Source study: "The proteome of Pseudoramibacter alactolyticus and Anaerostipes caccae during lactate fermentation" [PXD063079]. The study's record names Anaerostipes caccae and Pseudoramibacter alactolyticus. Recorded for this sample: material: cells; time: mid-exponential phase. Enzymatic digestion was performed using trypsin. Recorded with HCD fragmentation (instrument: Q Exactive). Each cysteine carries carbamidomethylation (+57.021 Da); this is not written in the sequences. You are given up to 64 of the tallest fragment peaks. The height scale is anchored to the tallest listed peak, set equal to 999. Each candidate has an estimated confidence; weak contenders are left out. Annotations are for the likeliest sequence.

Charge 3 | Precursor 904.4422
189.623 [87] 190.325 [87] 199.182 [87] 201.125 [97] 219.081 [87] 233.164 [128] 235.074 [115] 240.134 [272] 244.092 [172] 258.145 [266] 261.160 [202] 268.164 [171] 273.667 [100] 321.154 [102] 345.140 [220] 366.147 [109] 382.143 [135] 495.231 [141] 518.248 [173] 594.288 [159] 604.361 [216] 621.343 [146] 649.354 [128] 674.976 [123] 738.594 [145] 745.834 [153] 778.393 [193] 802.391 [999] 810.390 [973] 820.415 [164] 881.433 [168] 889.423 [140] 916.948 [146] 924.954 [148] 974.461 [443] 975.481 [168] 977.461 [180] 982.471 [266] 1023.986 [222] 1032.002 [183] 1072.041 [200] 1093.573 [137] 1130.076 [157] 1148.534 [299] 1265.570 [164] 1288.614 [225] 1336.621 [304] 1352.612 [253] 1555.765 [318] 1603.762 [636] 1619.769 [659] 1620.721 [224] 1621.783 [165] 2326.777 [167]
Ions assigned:
802.391,y(15)(2+)
1603.762,y(15)
974.461,y(19)(2+)
1336.621,y(12)
1148.534,y(10)
240.134,b(3)-H2O
258.145,b(3)
1023.986,y(20)(2+)
345.140,internal DAGT
604.361,y(5)
1072.041,y(21)-NH3(2+)
977.461,y(8)
244.092,internal DAG
268.164,internal PGL
881.433,y(17)(2+)
916.948,y(18)(2+)
495.231,internal ISM[+15.9949]F
382.143,internal SM[+15.9949]F
Peptide: GISM[+15.9949]FLVDAGTPGLSTGNEEDKMGIR
Confidence: probable, 90%
PTMs: oxidation on M4
Formula: C114H187N31O41S2
Monoisotopic mass: 2710.2942 Da
Precursor error: +3.9 ppm
Matched intensity: 43%
Backbone bonds with an ion: 10 of 25
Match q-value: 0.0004
Protein: Acyl-CoA dehydrogenase, C-terminal domain protein (ANACAC_01346, B0MCQ4)
Protein positions: 178-203
Neutral mass: 2710.305 Da
Stretches of unproven order: G1-S3, M4-L6, G10-T11, P12-L14, S15-T16, G17-N18, E19-D21, K22-R26